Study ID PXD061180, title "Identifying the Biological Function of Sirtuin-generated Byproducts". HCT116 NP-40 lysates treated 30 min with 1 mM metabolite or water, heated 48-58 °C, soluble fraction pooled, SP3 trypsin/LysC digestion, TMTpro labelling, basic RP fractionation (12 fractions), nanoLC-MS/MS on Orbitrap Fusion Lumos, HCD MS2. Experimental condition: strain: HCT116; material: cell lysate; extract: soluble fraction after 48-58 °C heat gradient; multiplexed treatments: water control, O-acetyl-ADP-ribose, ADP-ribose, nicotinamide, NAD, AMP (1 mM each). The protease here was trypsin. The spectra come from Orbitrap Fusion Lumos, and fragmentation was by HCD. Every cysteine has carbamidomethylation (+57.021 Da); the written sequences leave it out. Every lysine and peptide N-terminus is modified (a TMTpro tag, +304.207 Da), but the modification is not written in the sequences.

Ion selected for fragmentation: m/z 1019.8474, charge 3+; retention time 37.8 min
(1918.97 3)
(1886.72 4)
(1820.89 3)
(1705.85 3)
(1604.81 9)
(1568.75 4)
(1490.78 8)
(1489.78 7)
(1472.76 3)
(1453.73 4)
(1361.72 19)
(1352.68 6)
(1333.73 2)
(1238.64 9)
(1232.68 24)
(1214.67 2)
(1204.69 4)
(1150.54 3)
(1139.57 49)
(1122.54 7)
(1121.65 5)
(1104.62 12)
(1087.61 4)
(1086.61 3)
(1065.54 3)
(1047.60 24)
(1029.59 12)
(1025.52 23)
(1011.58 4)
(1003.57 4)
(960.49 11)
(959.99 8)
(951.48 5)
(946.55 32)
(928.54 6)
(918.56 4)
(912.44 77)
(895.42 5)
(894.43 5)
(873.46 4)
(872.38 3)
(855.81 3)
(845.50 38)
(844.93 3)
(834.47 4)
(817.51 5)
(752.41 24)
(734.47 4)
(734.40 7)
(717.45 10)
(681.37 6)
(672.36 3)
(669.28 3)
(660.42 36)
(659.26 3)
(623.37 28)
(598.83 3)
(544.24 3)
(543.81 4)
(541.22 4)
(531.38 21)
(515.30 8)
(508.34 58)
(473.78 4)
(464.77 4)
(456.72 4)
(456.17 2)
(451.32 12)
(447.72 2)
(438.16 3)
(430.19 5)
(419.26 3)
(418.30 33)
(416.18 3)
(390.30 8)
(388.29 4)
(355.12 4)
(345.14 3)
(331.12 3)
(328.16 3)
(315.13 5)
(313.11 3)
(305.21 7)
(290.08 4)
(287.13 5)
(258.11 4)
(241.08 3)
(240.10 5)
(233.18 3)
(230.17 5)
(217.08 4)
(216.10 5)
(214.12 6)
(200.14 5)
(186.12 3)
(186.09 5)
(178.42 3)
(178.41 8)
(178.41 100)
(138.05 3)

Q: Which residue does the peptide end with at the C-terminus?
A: Lysine, written K.

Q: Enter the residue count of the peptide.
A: Number of residues: 22.

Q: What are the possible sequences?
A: ILEGQTTGQEQDTNVNICEDGK
Est. probability: 99%

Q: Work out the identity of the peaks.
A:
912.44 y5
508.34 y2
1139.57 y7
845.50 b5
660.42 b3
418.30 b1
946.55 b6
623.37 y3
1232.68 b9
752.41 y4
1047.60 b7
1025.52 y6
531.38 b2
1361.72 b10
451.32 y1
1029.59 b7-H2O
1104.62 b8
717.45 b4
1238.64 y8
1604.81 b12
1490.78 b11 isotope
390.30 a1
1122.54 y7-NH3
305.21 whole tag
734.40 y4-H2O
1489.78 b11
1352.68 y9
928.54 b6-H2O
214.12 int. NV
895.42 y5-NH3
186.09 int. GQ
430.19 int. DTNV
216.10 int. TN
240.10 int. QE-H2O
287.13 int. GQT
894.43 y5-H2O
817.51 a5
315.13 int. EGQ
258.11 int. QE
290.08 int. CE
217.08 int. DT
1453.73 y10
1204.69 a9
1568.75 y11
918.56 a6
1087.61 b8-H2O isotope
456.72 y5 2+
328.16 int. NVN
1472.76 b11-NH3
331.12 int. DTN
416.18 int. EGQT
1705.85 b13
1086.61 b8-H2O
186.12 int. NV-CO
345.14 int. QDT
1918.97 b15
313.11 int. DTN-H2O
1214.67 b9-H2O
447.72 y5-H2O 2+
1333.73 a10